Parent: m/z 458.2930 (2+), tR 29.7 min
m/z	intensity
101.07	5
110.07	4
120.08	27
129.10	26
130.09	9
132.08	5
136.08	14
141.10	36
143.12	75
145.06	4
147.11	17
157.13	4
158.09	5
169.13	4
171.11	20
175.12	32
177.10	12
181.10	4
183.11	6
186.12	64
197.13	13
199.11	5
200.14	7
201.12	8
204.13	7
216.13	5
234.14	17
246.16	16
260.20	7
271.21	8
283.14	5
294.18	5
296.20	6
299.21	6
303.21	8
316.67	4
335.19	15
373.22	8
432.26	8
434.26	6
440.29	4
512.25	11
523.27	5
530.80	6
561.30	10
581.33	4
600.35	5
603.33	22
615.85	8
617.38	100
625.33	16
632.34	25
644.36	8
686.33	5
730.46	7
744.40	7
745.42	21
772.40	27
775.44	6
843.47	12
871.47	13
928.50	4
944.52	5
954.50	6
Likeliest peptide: K(cam)IPVVFR
Assignment confidence: 50%
Competing matches: (cam)-KIPVVFR (prob. 20%)
Positional isomers that this scan does not fully resolve.
Precursor neutral mass: 914.571 Da
Annotated peaks for the first candidate:
120.08	Imm-F
158.09	y1-NH3
175.12	y1
271.21	a2
296.20	int(PVV)
299.21	b2
600.35	y5-NH3
617.38	y5
730.46	y6

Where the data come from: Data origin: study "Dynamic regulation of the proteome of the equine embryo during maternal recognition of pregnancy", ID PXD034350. Source organism: Equus caballus. Experimental condition: material: embryo (conceptus). Enzyme used for proteolysis: trypsin. The fragmentation method was HCD, and the measurements were made on Q Exactive HF.